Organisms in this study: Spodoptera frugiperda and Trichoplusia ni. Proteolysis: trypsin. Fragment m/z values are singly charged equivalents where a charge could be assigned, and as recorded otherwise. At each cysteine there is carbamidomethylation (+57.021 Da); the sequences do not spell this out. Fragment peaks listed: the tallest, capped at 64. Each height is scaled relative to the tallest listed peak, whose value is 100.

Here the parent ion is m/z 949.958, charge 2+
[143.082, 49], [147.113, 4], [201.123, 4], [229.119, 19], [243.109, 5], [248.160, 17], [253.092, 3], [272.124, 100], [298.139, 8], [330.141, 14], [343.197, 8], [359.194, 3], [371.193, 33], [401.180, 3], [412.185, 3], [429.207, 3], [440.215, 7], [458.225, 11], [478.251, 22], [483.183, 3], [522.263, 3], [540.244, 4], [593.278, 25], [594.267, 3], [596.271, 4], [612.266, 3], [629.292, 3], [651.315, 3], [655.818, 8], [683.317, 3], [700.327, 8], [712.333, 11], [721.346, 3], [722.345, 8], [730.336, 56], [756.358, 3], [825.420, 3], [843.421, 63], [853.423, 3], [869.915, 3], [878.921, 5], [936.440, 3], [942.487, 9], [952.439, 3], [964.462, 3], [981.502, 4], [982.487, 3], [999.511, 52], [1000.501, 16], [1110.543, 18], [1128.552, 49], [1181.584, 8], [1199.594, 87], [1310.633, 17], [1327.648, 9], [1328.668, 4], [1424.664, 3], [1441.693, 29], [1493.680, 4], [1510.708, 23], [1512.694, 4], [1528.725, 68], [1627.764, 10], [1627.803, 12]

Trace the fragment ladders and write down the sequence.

Charge 2+ and m/z 949.958 put the neutral mass of the precursor at 1897.901 Da.

Take water plus a proton (19.018) as the start and read the y series from the C-terminus:
y1 147.113: +128.095 = K
y2 248.160: +101.047 = T
y4 478.251: +230.091 = maybe E + T, or M + V; order not shown
y5 593.278: +115.027 = D
y6 730.336: +137.058 = H
y7 843.421: +113.085 = L/I
y8 942.487: +99.066 = V
y9 999.511: +57.024 = G
y10 1128.552: +129.041 = E
y11 1199.594: +71.042 = A
y12 1327.648: +128.054 = Q
y13 1441.693: +114.045 = N
y14 1528.725: +87.032 = S
y15 1627.803: +99.078 = V
Final y -> MH+: 271.11 = an unassigned stretch

From a start of one proton (1.007), the b ions read from the N-terminal end:
b(n) 143.082: +142.075 = possibly A + A
b(n) 272.124: +129.042 = E
b(n) 371.193: +99.069 = V
b(n) 458.225: +87.032 = S
b(n) 700.327: +242.102 = maybe N + Q; order not shown

So far the sequence reads [gap 142.075]EVSNQAEGVLHD[gap 230.091]TK, with masses in place of the unread parts. Any L could be I.

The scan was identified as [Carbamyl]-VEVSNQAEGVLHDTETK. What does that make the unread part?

Gap 142.075 -> [Carbamyl]-V (142.074)
Gap 230.091 -> TE (230.090)
Whole peptide: calculated 1897.902 Da, measured 1897.901.

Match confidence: 90%
Annotated peaks: {"b2": 272.124, "y11": 1199.594, "y14": 1528.725, "y7": 843.421, "y6": 730.336, "y9": 999.511, "b1": 143.082, "y10": 1128.552, "b3": 371.193, "y13": 1441.693, "y5": 593.278, "y14-H2O": 1510.708, "y4": 478.251, "internal-EV": 229.119, "y10-H2O": 1110.543, "y12-NH3": 1310.633, "y2": 248.160, "internal-SNQ": 330.141, "y15": 1627.803, "y6-H2O": 712.333, "b4": 458.225, "y12": 1327.648, "y8": 942.487, "a3": 343.197, "y12-NH3++": 655.818, "y11-H2O": 1181.584, "b6": 700.327, "b4-H2O": 440.215, "internal-NQ": 243.109, "y16++": 878.921, "y1": 147.113, "internal-EV-CO": 201.123, "y9-H2O": 981.502, "y13++": 721.346, "y3-H2O": 359.194, "internal-HDTE": 483.183, "internal-VSNQ": 429.207, "y13-NH3": 1424.664, "y14-NH3++": 756.358, "internal-HD": 253.092, "y16-H2O++": 869.915, "internal-SNQA": 401.180, "y9-NH3": 982.487}